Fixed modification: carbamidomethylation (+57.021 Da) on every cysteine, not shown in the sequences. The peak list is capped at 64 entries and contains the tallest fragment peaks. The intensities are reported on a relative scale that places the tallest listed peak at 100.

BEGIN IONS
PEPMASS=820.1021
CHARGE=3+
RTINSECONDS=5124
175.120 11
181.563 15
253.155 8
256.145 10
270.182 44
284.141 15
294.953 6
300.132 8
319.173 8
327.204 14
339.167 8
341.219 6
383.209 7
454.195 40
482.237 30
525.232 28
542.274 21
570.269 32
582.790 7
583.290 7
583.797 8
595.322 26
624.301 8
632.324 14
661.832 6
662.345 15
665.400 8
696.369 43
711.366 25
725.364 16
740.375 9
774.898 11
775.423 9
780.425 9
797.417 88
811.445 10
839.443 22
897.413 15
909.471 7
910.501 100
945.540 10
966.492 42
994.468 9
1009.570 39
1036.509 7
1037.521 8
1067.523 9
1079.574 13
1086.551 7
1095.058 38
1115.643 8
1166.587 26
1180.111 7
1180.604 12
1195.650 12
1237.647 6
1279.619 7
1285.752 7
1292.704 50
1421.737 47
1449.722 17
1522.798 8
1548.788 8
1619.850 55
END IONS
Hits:
1. VK[Acetyl]GIDFHPTEPWVLTTLYSGR, very high, 98%
PTMs: acetylation on K2
Precursor error: +6.2 ppm
Share of listed intensity explained: 69%
From protein: Coatomer subunit beta' (SEC27, P41811)
Location: 16-36
Precursor neutral mass: 2457.284 Da
Order not shown by the fragments: I4-H7, S19-G20
Peak assignments: 175.120 = y1 | 319.173 = y3 | 482.237 = y4 | 595.322 = y5 | 696.369 = y6 | 797.417 = y7 | 910.501 = y8 | 1009.570 = y9 | 1195.650 = y10 | 1292.704 = y11 | 1421.737 = y12 | 1522.798 = y13 | 1619.850 = y14 | 711.366 = y18+++ | 1095.058 = y19++ | 1180.111 = y20++ | 270.182 = b2 | 327.204 = b3 | 839.443 = b7 | 1166.587 = b10 | 583.797 = b10++ | 632.324 = b11++ | 1449.722 = b12 | 725.364 = b12++ | 1548.788 = b13 | 774.898 = b13++ | 1086.551 = y19-NH3++ | 253.155 = b2-NH3 | 811.445 = a7 | 256.145 = PW-CO internal | 284.141 = PW internal | 341.219 = K[Acetyl]GI internal | 383.209 = PWV internal | 1180.604 = y20++ 13C

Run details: The origin of the sample is Saccharomyces cerevisiae. Recorded for this sample: material: cells; medium: medium lacking leucine and uracil. Cleaved with trypsin. Acquired on Orbitrap Eclipse with HCD.